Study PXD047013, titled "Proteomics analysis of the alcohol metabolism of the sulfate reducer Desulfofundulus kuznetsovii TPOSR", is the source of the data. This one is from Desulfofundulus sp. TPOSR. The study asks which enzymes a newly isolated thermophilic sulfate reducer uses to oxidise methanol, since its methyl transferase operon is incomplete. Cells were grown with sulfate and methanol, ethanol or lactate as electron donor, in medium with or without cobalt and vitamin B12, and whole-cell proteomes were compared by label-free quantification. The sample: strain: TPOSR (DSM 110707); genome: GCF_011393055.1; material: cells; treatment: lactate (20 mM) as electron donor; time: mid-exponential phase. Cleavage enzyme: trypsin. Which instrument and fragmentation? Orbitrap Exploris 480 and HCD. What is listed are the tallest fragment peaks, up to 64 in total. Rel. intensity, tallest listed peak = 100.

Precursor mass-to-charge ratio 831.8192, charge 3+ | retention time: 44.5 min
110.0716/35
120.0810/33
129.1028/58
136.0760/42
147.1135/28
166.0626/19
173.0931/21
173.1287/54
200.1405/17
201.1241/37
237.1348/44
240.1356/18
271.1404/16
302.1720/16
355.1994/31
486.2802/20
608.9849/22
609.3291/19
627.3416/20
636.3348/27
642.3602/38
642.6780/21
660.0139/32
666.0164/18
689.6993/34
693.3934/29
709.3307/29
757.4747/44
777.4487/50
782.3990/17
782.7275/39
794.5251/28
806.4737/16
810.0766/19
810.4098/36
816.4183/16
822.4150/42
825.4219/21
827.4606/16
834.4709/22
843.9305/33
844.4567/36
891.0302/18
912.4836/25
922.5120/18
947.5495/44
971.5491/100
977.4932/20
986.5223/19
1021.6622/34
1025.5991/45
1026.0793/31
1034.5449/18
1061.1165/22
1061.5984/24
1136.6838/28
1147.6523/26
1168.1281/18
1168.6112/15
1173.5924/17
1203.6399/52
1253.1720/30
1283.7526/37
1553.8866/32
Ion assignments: {"147.1135": "y1", "794.5251": "y7", "1021.6622": "y9", "1136.6838": "y10", "1283.7526": "y11", "1553.8866": "y14", "777.4487": "y14²⁺", "947.5495": "y17²⁺", "1025.5991": "y19²⁺", "1061.1165": "y20²⁺", "201.1241": "b2", "302.1720": "b3", "827.4606": "b9", "129.1028": "y1-H2O", "200.1405": "y2-H2O", "355.1994": "b4-H2O", "173.1287": "a2", "271.1404": "int GVN", "120.0810": "imm. F"}
Top hit: SLTAAGVNLLGNVFN(+0.98)NIPRPLLAK, very likely, 90% / SLTAAGVNLLGNVFNN(+0.98)IPRPLLAK, long shot, 5%
The peaks do not settle the modification site.
Modifications: deamidation on N15
Intensity explained: 33%
Backbone bonds with an ion: 12 of 23
Protein match: DRTGG domain-containing protein (SAMN02745219_01242, A0A1M6EMC6)
Residues: 154-177